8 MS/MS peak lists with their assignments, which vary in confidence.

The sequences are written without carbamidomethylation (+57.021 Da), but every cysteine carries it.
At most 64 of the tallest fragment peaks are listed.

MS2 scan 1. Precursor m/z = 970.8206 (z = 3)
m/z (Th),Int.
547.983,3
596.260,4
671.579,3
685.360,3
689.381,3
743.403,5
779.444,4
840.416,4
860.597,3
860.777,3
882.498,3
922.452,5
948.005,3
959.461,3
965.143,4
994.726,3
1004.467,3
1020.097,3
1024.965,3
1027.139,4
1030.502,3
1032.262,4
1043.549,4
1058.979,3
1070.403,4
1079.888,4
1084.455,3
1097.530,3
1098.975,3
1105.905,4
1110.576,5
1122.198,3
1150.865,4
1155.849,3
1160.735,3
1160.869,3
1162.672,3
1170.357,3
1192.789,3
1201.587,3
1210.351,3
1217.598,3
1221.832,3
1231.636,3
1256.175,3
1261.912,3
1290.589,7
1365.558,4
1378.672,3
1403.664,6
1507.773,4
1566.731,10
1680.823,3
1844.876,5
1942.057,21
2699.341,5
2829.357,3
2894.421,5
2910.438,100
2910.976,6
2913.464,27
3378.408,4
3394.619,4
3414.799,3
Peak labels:
| m/z | ion |
|---|---|
| 689.38 | y6 |
| 1231.64 | y10 |
| 1507.77 | y12 +YI |
| 2699.34 | y22 |
| 596.26 | b10^2 |
| 1290.59 | b11 +V |
| 1403.66 | b12 +L |
| 1566.73 | b13 +Y |
| 840.42 | b14^2 +I |
| 1217.60 | y20-NH3^2 |
| 965.14 | p-NH3^3 |
| 2910.44 | p |
Leading candidate: NPTFNDHLHDVLYIYLEHTDNVLK
How sure: highly likely, 90%
Theoretical neutral mass: 2909.4348 Da
Share of listed intensity explained: 41%
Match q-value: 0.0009
Source protein: Fanconi anemia group D2 protein homolog (Fancd2, Q80V62)
Position in protein: 1173-1196

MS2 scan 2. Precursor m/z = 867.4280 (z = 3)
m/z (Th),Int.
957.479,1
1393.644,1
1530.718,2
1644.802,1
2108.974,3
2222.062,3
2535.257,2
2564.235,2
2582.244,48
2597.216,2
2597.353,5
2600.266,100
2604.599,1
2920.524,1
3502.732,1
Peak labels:
| m/z | ion |
|---|---|
| 957.48 | y8 |
| 2108.97 | y18 |
| 2222.06 | y19 +L |
| 1393.64 | b12 |
| 1530.72 | b13 +H |
| 2600.27 | p |
Leading candidate: QHILNDM(ox)NPSNLHLFISAYNSR
How sure: about even, 60%

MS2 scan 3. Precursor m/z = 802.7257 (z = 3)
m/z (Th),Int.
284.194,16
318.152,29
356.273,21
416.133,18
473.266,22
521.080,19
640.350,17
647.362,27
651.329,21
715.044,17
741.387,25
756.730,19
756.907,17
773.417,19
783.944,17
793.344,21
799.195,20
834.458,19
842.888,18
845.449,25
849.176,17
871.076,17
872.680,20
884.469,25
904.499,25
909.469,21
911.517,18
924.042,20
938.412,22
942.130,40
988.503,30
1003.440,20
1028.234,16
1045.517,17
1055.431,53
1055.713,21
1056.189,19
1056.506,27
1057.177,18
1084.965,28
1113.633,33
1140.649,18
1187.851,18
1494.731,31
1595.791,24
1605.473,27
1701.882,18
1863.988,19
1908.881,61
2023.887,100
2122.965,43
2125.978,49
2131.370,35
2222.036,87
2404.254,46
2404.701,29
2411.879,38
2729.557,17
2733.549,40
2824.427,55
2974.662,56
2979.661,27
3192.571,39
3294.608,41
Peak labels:
| m/z | ion |
|---|---|
| 473.27 | y5 |
| 1908.88 | y16 |
| 2023.89 | y17 +D |
| 2122.97 | y18 +V |
| 2222.04 | y19 +V |
| 284.19 | b3 +AIV |
| 1003.44 | y17-H2O^2 |
Leading candidate: AIVVDPVHGFM(ox)YWTDWGTPAK
How sure: highly likely, 90%
Theoretical neutral mass: 2405.1514 Da
Share of listed intensity explained: 19%
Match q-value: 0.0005
Source protein: Low-density lipoprotein receptor (Ldlr, P35951)
Position in protein: 521-541

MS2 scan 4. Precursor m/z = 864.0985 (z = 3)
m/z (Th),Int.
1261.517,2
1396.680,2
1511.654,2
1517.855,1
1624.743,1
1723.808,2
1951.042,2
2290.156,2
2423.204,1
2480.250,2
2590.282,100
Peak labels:
| m/z | ion |
|---|---|
| 2290.16 | y18 |
| 1261.52 | b9 |
| 1511.65 | b11 +LH |
| 1624.74 | b12 +I |
| 1723.81 | b13 +V |
| 2590.28 | p |
Leading candidate: HYFHQCYPQLHIVLFTSFPR
How sure: highly likely, 90%
Theoretical neutral mass: 2589.2740 Da
Share of listed intensity explained: 93%
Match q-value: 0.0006
Source protein: Guanine nucleotide-binding protein-like 1 (Gnl1, P36916)
Position in protein: 240-259

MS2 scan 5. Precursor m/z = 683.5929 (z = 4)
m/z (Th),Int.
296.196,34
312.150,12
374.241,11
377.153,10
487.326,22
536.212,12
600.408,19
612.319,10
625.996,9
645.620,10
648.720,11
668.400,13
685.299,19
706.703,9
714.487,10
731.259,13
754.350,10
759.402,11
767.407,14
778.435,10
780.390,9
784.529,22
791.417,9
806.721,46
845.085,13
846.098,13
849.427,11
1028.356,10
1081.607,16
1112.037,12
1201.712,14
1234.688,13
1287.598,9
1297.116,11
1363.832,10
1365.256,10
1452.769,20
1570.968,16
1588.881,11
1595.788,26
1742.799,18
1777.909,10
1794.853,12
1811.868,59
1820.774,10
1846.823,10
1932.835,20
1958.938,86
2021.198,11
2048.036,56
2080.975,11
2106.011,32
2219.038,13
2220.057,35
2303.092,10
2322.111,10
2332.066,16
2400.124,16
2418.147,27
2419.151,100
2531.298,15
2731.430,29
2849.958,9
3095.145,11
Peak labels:
| m/z | ion |
|---|---|
| 374.24 | y3 +NLK |
| 487.33 | y4 +L |
| 600.41 | y5 +I |
| 784.53 | y7 +AL |
| 1081.61 | y9 +HC |
| 1452.77 | y12 +SHF |
| 791.42 | y13^2 +E |
| 1811.87 | y15 +DD |
| 1958.94 | y16 +F |
| 2106.01 | y17 +F |
| 2220.06 | y18 +N |
| 2418.15 | y20 +PT |
| 806.72 | y20^3 |
| 1794.85 | y15-NH3 |
| 2303.09 | y19-H2O |
| 2400.12 | y20-H2O |
| 296.20 | b3-H2O |
Leading candidate: LSIPTNFFDDESHFHCALILNLK
How sure: almost certain, 99%
Theoretical neutral mass: 2730.3476 Da
Share of listed intensity explained: 40%
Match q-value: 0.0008
Source protein: Lymphocyte antigen 75 (Ly75, Q60767)
Position in protein: 1046-1068

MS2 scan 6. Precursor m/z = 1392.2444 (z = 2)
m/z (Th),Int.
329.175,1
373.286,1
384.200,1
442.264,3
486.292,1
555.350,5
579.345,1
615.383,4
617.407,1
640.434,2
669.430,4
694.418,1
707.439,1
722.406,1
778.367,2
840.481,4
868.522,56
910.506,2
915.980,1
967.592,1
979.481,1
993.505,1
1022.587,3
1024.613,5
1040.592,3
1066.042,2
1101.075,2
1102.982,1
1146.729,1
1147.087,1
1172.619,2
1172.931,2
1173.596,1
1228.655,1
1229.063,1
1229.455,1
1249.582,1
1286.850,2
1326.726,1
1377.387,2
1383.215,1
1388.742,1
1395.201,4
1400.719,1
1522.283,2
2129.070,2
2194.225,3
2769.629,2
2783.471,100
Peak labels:
| m/z | ion |
|---|---|
| 615.38 | y5 |
| 868.52 | y8 +PGV |
| 967.59 | y9 +V |
| 1024.61 | y10 +G |
| 442.26 | b4 |
| 555.35 | b5 +L |
| 840.48 | b8 +LGD |
| 1040.59 | b10 +SI |
| 707.44 | b7-H2O |
| 1022.59 | b10-H2O |
| 2783.47 | p |
Leading candidate: TNIILLGDSIGDLTM(ox)ADGVPGVQNILK
How sure: highly likely, 90%
Theoretical neutral mass: 2782.4786 Da
Share of listed intensity explained: 75%
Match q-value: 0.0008
Source protein: 7-methylguanosine phosphate-specific 5'-nucleotidase (Nt5c3b, Q3UFY7)
Position in protein: 223-249

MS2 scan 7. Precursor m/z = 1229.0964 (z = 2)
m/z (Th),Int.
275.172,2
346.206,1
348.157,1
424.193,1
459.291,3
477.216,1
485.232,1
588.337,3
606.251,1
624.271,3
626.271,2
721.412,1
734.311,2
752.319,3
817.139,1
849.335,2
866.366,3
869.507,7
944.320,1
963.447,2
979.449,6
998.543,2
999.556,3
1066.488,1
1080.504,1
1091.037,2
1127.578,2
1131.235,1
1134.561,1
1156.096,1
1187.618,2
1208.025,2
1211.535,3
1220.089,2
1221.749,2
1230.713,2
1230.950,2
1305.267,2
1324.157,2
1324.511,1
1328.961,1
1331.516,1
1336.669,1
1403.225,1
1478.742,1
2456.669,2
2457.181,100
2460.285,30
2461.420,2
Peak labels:
| m/z | ion |
|---|---|
| 275.17 | y3 +GAK |
| 346.21 | y4 +A |
| 459.29 | y5 +I |
| 588.34 | y6 +E |
| 869.51 | y9 +PLA |
| 998.54 | y10 +E |
| 1127.58 | y11 +E |
| 1478.74 | y14 +SYT |
| 1091.04 | y20^2 |
| 424.19 | b3 +EFF |
| 624.27 | b5 +AE |
| 752.32 | b6 +Q |
| 866.37 | b7 +N |
| 979.45 | b8 +L |
| 1066.49 | b9 +S |
| 477.22 | b4-H2O |
| 606.25 | b5-H2O |
| 734.31 | b6-H2O |
| 849.34 | b7-NH3 |
| 1211.54 | b10-H2O |
| 1220.09 | p-H2O^2 |
| 2457.18 | p |
| 348.16 | int(FAE) |
| 485.23 | int(EQNL) |
Leading candidate: EFFAEQNLSYTEEPLAEIAGAK
How sure: almost certain, 99%
Theoretical neutral mass: 2456.1747 Da
Share of listed intensity explained: 69%
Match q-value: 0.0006
Source protein: Thiopurine S-methyltransferase (Tpmt, O55060)
Position in protein: 93-114

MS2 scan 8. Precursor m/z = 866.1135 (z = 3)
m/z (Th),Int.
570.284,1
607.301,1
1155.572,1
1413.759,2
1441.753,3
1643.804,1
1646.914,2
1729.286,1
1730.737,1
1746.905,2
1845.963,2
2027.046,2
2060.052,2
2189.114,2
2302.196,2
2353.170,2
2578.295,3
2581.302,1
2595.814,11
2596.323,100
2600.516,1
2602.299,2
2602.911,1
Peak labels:
| m/z | ion |
|---|---|
| 570.28 | y5 |
| 1155.57 | y10 |
| 1441.75 | b12 |
| 2027.05 | b17 |
| 2353.17 | b20 +PDN |
| 1413.76 | a12 |
| 2596.32 | p |
Leading candidate: RFFIEDVVLANHPNLFNPDNPK
How sure: about even, 60%

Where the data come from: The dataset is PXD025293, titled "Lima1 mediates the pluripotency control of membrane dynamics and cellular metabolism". Sample source (organism): Mus musculus. The proteins underwent trypsin digestion. Acquisition was done on timsTOF Pro. The software merged each recognised isotope cluster into one peak at charge 1.